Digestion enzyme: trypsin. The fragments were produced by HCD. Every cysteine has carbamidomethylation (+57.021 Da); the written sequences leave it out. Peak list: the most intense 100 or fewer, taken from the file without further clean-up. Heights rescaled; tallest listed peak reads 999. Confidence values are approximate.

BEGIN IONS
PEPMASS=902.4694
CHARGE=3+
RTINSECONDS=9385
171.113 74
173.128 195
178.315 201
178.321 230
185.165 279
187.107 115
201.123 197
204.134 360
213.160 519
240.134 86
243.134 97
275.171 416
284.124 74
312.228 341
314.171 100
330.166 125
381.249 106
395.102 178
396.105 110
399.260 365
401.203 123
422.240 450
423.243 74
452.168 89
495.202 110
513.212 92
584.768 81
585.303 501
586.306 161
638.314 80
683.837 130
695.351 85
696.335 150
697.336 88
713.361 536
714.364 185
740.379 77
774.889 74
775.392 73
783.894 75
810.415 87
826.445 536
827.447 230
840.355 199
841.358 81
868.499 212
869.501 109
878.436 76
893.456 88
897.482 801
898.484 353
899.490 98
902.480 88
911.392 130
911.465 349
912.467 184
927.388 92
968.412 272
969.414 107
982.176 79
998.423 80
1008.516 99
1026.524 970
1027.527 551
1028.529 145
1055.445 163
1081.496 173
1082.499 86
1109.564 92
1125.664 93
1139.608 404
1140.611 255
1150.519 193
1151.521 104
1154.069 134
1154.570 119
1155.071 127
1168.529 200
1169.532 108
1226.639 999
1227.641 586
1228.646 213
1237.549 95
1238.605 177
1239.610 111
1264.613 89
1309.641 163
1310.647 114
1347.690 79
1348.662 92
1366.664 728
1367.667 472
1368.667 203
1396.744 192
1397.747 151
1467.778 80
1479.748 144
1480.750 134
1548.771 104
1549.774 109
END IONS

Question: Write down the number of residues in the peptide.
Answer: 26 residues long.

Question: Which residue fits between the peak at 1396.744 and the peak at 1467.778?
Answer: Peak-to-peak difference 71.034; matches alanine (A), residue mass 71.037.

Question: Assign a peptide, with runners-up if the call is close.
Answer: IVVSPGPCTPTEAGISLEAIQYFAGK
Chance of being right: 99%
Other candidates: none

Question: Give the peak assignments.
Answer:
internal GI: 171.113
internal IS-CO: 173.128
a2: 185.165
y2-NH3: 187.107
internal IS: 201.123
y2: 204.134
b2: 213.160
internal LE: 243.134
y3: 275.171
b3: 312.228
internal LEA: 314.171
internal SLE: 330.166
b4-H2O: 381.249
b4: 399.260
internal SLEA: 401.203
y4: 422.240
y4 iso1: 423.243
internal PGPCT: 513.212
y5: 585.303
y5 iso1: 586.306
y6-NH3: 696.335
y6-NH3 iso1: 697.336
y6: 713.361
y6 iso1: 714.364
b8: 810.415
y7: 826.445
y7 iso1: 827.447
b9-H2O: 893.456
y8: 897.482
y8 iso1: 898.484
y8 iso2: 899.490
b9: 911.465
b9 iso1: 912.467
b10: 1008.516
y9: 1026.524
y9 iso1: 1027.527
y9 iso2: 1028.529
b11: 1109.564
y10: 1139.608
y10 iso1: 1140.611
y22++: 1154.069
y22++ iso1: 1154.570
y22++ iso2: 1155.071
y11: 1226.639
y11 iso1: 1227.641
y11 iso2: 1228.646
b12: 1238.605
b12 iso1: 1239.610
b13: 1309.641
b13 iso1: 1310.647
b14-H2O: 1348.662
b14: 1366.664
b14 iso1: 1367.667
b14 iso2: 1368.667
y13: 1396.744
y13 iso1: 1397.747
y14: 1467.778
b15: 1479.748
b15 iso1: 1480.750
b16-H2O: 1548.771
b16-H2O iso1: 1549.774

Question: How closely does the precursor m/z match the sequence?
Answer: Theory gives m/z 902.4667; the error is then +3.0 ppm.

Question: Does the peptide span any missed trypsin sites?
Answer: The peptide contains none.

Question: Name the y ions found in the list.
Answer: y2, y3, y4, y5, y6, y7, y8, y9, y10, y11, y13, y14 and y22.